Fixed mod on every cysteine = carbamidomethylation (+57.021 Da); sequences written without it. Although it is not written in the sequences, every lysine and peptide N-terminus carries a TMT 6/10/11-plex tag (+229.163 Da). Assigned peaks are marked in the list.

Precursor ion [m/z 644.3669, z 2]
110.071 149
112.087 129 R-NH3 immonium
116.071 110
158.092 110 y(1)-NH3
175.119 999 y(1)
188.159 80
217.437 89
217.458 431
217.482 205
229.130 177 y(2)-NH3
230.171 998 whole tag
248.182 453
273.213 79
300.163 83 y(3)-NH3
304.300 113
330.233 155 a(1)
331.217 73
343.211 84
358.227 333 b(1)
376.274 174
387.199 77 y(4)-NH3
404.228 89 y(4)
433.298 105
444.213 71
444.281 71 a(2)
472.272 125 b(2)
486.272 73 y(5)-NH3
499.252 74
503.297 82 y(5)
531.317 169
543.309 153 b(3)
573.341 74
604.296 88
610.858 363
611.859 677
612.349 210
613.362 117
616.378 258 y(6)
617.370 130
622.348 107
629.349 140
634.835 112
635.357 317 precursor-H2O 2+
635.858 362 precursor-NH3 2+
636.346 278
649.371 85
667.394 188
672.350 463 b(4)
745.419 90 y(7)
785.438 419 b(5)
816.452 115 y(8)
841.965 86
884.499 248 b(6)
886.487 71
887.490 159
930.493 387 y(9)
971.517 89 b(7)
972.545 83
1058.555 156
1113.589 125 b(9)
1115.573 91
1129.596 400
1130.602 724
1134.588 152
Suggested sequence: QNAEIVSAAR - 99%
Modified residues: only the fixed ones
Monoisotopic mass: 1286.7146 Da
Precursor mass error: +3.6 ppm
Bonds covered: 8 of 9
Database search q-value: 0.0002
From protein: Nuclear receptor coactivator 7 (Ncoa7, F1LWN1)
Species: Rattus norvegicus
Residues whose order the peaks leave open: none

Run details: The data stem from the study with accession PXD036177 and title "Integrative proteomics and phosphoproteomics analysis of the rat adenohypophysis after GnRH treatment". The sample comes from Rattus norvegicus. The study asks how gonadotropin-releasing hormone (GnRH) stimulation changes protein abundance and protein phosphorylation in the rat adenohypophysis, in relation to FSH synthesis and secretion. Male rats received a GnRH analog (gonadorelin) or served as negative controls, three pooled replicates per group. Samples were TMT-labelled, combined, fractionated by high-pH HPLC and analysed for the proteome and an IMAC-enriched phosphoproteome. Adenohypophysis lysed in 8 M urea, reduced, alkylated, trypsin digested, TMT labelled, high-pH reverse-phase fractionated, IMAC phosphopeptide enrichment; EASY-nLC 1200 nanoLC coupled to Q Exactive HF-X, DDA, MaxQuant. Proteolytic enzyme: trypsin. Fragmentation was carried out by HCD.